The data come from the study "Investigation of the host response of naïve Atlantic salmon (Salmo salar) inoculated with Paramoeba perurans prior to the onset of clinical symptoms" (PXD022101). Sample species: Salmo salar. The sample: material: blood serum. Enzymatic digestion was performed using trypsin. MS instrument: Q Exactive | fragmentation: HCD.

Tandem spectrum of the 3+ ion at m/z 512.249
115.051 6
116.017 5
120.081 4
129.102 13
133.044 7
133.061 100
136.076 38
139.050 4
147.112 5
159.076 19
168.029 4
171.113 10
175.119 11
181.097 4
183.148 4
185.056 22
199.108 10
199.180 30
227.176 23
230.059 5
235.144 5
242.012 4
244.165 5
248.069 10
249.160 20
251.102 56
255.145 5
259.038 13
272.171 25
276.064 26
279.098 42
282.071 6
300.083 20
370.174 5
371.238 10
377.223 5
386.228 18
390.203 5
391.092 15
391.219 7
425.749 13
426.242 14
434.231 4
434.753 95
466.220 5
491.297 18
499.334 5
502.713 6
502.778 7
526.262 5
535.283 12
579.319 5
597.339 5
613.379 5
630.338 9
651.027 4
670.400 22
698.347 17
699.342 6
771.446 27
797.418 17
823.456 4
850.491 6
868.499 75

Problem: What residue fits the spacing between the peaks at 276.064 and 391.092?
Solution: Peak-to-peak difference 115.028; matches aspartate (D), residue mass 115.027.

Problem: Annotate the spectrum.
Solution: y1 175.119, y2 272.171, y3 371.238, y4 499.334, y5 613.379, y6 670.400, y7 771.446, y7 2+ 386.228, y8 868.499, y8 2+ 434.753, y9 2+ 491.297, y11 2+ 630.338, b2 276.064, b3 391.092, y2-NH3 255.145, y7-H2O 2+ 377.223, y8-H2O 850.491, y8-H2O 2+ 425.749, y8-NH3 2+ 426.242, a2 248.069, int. TG 159.076, int. PT-CO 171.113, int. PT-H2O 181.097, int. PT 199.108, int. DY-CO 251.102, int. DY 279.098, int. PTGN 370.174, int. PTGNKV 597.339, imm C(cam) 133.044, imm Y 136.076

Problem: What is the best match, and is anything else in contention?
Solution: DC(+57.02)DYLPTGNKVPR
Confidence in the match: confident
Also possible: -

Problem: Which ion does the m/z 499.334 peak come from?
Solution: Peak at m/z 499.334, assigned y4: the last 4 residues (KVPR), charge 1+.

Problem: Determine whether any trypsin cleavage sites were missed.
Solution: 1 (after K10).

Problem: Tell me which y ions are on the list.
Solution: y1, y2, y3, y4, y5, y6, y7, y8, y9 and y11.